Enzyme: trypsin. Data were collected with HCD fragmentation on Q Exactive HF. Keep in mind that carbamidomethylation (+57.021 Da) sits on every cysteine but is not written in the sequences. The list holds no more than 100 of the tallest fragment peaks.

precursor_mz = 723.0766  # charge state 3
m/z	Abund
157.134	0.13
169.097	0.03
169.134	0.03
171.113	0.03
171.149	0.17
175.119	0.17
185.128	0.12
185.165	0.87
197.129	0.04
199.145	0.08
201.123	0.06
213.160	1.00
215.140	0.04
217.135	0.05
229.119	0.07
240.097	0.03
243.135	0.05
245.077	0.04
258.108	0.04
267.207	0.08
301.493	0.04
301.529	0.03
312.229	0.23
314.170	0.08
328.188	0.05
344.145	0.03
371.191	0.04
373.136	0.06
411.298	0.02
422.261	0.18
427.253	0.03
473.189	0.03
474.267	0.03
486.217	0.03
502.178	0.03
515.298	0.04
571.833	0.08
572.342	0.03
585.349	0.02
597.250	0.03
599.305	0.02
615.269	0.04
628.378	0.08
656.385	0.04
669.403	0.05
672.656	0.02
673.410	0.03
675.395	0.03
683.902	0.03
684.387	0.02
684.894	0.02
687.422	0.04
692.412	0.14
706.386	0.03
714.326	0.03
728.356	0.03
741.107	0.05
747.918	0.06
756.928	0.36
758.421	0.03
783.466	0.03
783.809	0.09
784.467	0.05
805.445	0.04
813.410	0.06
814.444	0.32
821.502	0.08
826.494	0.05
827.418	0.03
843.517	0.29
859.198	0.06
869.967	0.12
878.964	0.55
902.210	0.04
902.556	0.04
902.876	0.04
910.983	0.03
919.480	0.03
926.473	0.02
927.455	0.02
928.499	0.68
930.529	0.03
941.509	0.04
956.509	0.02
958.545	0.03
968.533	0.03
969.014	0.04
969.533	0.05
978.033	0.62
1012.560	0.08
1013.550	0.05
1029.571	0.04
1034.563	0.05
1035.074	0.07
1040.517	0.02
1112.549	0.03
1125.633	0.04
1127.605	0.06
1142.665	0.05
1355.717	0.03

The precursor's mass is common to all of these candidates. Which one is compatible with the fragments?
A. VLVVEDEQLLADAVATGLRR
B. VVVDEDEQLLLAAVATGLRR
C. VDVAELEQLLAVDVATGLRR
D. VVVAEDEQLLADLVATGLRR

A.

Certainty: near certain
Fragment annotation: 157.134 [LA-CO internal], 171.113 [AV internal], 171.149 [VV-CO internal], 175.119 [y1], 185.128 [LA internal], 185.165 [a2], 199.145 [VV internal], 201.123 [VE-CO internal], 213.160 [b2], 229.119 [VE internal], 240.097 [EQ-H2O internal], 245.077 [ED internal], 258.108 [EQ internal], 312.229 [b3], 328.188 [VVE internal], 344.145 [VED internal], 371.191 [EQL internal], 373.136 [DEQ internal], 411.298 [b4], 422.261 [y8^2], 473.189 [VEDE internal], 486.217 [DEQL internal], 502.178 [EDEQ internal], 515.298 [y10^2], 571.833 [y11^2], 585.349 [y5-NH3], 628.378 [y12^2], 656.385 [y6-NH3], 673.410 [y6], 692.412 [y13^2], 747.918 [y14-H2O^2], 756.928 [y14^2], 805.445 [y15-H2O^2], 814.444 [y15^2], 826.494 [y8-NH3], 843.517 [y8], 878.964 [y16^2], 928.499 [y17^2], 941.509 [y9-NH3], 958.545 [y9], 978.033 [y18^2], 1012.560 [y10-NH3], 1125.633 [y11-NH3], 1142.665 [y11]